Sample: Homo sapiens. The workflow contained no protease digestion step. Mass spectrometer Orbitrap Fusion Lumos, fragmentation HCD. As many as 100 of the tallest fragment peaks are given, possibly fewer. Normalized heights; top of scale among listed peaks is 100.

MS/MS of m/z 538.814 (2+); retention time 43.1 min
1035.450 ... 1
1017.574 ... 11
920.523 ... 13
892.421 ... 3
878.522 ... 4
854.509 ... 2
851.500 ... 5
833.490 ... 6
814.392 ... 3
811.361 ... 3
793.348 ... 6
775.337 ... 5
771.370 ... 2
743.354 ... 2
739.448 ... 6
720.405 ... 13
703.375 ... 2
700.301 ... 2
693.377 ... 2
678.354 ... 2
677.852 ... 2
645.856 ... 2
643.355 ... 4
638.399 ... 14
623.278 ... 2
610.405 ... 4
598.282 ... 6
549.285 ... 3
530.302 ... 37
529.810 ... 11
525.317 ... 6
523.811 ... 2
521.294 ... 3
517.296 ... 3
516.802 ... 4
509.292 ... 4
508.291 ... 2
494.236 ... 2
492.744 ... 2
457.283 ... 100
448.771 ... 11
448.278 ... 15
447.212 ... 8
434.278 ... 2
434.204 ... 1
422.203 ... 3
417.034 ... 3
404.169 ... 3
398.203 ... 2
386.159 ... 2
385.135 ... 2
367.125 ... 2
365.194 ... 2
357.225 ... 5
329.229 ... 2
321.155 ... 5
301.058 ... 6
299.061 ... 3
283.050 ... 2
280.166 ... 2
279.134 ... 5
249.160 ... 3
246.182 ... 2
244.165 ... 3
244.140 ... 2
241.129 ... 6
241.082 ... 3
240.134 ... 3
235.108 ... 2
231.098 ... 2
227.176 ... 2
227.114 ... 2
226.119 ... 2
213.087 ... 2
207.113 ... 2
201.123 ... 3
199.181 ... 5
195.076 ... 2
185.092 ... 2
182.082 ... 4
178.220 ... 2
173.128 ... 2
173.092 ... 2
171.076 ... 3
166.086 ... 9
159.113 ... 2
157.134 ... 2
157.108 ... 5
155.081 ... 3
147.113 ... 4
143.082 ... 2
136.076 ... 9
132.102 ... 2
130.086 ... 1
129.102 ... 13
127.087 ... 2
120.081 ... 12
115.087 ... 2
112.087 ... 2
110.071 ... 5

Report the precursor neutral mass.
1075.613 Da [(m/z − 1.00728) × 2].

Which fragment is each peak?
y1 +Y at 182.08, y6 at 720.41, y7 +I at 833.49, y8 +S at 920.52, b2 +RS at 244.14, b3 +I at 357.23, b5 +PA at 525.32, b6 +I at 638.40, b7 +T at 739.45, b8++ +R at 448.28, y2-NH3 at 321.16, y3-NH3 at 422.20, y6-NH3 at 703.38, b2-NH3 at 227.11, b5-NH3 at 508.29, b8-NH3 at 878.52, a3 at 329.23, a6 at 610.41, precursor-H2O++ at 529.81, precursor-NH3++ at 530.30, Imm-R-NH3 at 112.09, Imm-Y at 136.08

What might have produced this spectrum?
RSIPAITRY (confidence 0.99)

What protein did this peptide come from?
Derlin-1 (DERL1, Q9BUN8), residues 9 to 17.

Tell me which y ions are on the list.
y1, y6, y7 and y8.

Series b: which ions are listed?
b2, b3, b5, b6, b7 and b8.